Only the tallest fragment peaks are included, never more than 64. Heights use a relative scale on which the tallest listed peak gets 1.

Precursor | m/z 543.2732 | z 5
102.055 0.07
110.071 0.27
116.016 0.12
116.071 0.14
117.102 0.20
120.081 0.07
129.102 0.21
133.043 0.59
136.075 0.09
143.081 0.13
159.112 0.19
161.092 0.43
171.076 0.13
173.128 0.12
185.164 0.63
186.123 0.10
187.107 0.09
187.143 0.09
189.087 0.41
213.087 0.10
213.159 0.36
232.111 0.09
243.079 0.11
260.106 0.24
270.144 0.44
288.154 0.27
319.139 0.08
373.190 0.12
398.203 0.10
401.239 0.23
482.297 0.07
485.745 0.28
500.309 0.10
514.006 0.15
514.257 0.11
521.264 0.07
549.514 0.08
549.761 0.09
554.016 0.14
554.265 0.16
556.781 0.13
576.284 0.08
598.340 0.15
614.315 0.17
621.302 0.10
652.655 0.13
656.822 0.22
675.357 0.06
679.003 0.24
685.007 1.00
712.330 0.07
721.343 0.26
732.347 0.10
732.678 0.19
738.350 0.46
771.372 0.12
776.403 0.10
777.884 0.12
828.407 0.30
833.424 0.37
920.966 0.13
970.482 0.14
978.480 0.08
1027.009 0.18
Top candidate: TSVLVC(cam)PDGKTIEAEAAHGTVTRHY (0.99)
Modifications: carbamidomethylation on C6 | Molecular formula: C116H186N34O39S | Matched intensity: 80% | Protein match: Isocitrate dehydrogenase [NADP], mitochondrial (IDH2, P48735) | Position in protein: 331-355 | Taxon: Homo sapiens | Measured neutral mass: 2711.330 Da
Fragment matches: imm. E = 102.055, imm. H = 110.071, imm. C(cam) = 133.043, imm. Y = 136.075, internal AA = 143.081, internal SV-CO = 159.112, a2 = 161.092, b2-H2O = 171.076, internal VL-CO = 185.164, internal GK = 186.123, internal SV = 187.107, b2 = 189.087, internal PD = 213.087, internal VL = 213.159, internal VC(cam)-CO = 232.111, internal VC(cam) = 260.106, b3-H2O = 270.144, b3 = 288.154, y2 = 319.139, internal LVC(cam) = 373.190, internal PDGK = 398.203, b4 = 401.239, b5-H2O = 482.297, y8 2+ = 485.745, b5 = 500.309, y9 2+ = 521.264, y10 2+ = 556.781, y4 = 576.284, y17 3+ = 614.315, y11 2+ = 621.302, y18 3+ = 652.655, y12 2+ = 656.822, y5 = 675.357, y19 3+ = 685.007, y13 2+ = 721.343, y20 3+ = 738.350, y21 3+ = 771.372, y6 = 776.403, y14 2+ = 777.884, y15 2+ = 828.407, y7 = 833.424, y17 2+ = 920.966, y8 = 970.482, y18 2+ = 978.480, y19 2+ = 1027.009

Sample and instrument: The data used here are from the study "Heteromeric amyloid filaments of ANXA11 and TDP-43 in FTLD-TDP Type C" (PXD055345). The biological source of the sample is Homo sapiens. The protein sample was treated with chymotrypsin for digestion. Mass spectrometer Q Exactive Plus, fragmentation HCD.